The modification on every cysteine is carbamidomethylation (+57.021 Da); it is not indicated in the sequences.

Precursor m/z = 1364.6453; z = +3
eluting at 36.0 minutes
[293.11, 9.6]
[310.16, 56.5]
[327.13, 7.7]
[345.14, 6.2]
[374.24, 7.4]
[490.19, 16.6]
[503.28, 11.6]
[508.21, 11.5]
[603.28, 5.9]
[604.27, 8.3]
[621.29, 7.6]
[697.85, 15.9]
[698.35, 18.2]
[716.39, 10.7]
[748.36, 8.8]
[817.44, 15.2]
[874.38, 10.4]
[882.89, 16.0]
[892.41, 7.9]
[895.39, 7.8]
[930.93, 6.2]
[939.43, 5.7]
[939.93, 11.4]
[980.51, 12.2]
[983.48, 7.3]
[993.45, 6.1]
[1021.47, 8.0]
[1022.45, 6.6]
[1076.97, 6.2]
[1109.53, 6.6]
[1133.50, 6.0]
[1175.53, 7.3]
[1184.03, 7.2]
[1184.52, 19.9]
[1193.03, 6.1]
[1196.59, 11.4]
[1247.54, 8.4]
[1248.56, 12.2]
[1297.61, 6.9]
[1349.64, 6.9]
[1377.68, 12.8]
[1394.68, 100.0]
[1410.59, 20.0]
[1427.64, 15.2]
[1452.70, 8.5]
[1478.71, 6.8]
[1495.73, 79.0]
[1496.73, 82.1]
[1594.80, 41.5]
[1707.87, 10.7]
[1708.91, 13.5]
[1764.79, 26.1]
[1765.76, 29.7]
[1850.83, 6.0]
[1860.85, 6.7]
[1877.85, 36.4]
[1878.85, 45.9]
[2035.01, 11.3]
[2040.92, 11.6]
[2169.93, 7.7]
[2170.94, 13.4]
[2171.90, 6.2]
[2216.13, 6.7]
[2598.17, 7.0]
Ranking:
  DNSSYTNITHNYK[Biotin]IYENTLVTPTSEYTNVENIK - 90%
Modifications: biotinylation on K13; Chemical formula: C179H271N45O63S; Precursor neutral mass: 4090.914 Da
Labelled peaks: 374.24 (y3), 503.28 (y4), 716.39 (y6), 817.44 (y7), 980.51 (y8), 1109.53 (y9), 1196.59 (y10), 1297.61 (y11), 1394.68 (y12), 697.85 (y12²⁺), 1495.73 (y13), 748.36 (y13²⁺), 1594.80 (y14), 1707.87 (y15), 895.39 (b8), 1133.50 (b10), 1247.54 (b11), 1410.59 (b12), 1764.79 (b13), 882.89 (b13²⁺), 1877.85 (b14), 939.43 (b14²⁺), 2040.92 (b15), 2169.93 (b16), 1193.03 (b18²⁺), 1349.64 (b21²⁺), 1377.68 (y12-NH3), 1478.71 (y13-NH3), 2035.01 (y18-NH3), 874.38 (b13-NH3²⁺), 1860.85 (b14-NH3), 930.93 (b14-NH3²⁺), 1076.97 (b16-NH3²⁺), 1184.03 (b18-H2O²⁺), 1184.52 (b18-NH3²⁺), 1850.83 (b30-H2O²⁺), 293.11 (internal YE), 327.13 (internal ENT-H2O), 345.14 (internal ENT), 508.21 (internal YENT), 698.35 (y12²⁺+i), 939.93 (b14²⁺+i), 1496.73 (y13+i), 1878.85 (b14+i), 2170.94 (b16+i)

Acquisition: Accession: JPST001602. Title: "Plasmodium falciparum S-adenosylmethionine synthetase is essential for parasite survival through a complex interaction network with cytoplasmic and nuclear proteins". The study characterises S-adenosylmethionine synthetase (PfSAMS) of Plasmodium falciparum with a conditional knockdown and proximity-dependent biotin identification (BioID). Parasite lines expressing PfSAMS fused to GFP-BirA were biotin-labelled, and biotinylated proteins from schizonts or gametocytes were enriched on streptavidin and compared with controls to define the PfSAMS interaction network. Protease used: trypsin. Method used for fragmentation: HCD.